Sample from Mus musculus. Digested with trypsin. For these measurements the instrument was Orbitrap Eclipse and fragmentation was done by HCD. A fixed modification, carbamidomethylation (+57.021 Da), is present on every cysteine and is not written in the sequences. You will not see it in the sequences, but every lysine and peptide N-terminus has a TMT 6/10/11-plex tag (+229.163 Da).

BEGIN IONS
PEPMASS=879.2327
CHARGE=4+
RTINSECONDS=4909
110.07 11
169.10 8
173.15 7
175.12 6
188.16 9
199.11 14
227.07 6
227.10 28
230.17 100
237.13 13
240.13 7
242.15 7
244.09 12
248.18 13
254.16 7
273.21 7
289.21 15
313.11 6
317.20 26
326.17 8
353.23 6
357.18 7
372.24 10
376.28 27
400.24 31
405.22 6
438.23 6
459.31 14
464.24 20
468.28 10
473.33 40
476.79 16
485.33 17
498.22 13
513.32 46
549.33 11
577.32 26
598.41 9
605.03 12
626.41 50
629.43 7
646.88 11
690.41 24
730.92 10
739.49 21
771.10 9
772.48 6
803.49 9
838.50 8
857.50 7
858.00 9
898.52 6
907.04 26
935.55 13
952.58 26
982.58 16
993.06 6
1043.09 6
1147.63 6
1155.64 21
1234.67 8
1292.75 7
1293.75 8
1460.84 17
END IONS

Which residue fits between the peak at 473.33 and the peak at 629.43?
Measured gap 156.10 versus residue mass 156.10: a match to arginine (R).

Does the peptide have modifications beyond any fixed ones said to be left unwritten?
Yes. Present: oxidation on M2.

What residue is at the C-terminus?
That is lysine (K).

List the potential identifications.
SM(+15.99)IILQDSAPEVGDVPRPAPAATPPERPK (prob. 0.99)

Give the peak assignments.
internal-AP (169.10), internal-TP (199.11), internal-PE (227.10), intact tag (230.17), internal-APA (240.13), internal-LQ (242.15), internal-QD (244.09), internal-PR (254.16), a1+ (289.21), b1+ (317.20), internal-PEV (326.17), internal-VPR (353.23), internal-LQD (357.18), y1+ (376.28), b2-CH4SO+ (400.24), internal-PAATP (438.23), b2+ (464.24), y6-NH3++ (468.28), y2+ (473.33), y6++ (476.79), internal-PEVGD (498.22), b3-CH4SO+ (513.32), a3+ (549.33), b3+ (577.32), y15+++ (605.03), b4-CH4SO+ (626.41), y3+ (629.43), y10++ (646.88), b4+ (690.41), y12++ (730.92), b5-CH4SO+ (739.49), b5+ (803.49), y5-NH3+ (838.50), y14++ (857.50), y14++ isotope (858.00), y15-NH3++ (898.52), y15++ (907.04), y6-NH3+ (935.55), y6+ (952.58), b7-CH4SO+ (982.58), y17++ (993.06), y20++ (1155.64), y22++ (1234.67), y10+ (1292.75), y10+ isotope (1293.75), y12+ (1460.84)

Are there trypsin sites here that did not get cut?
It has none.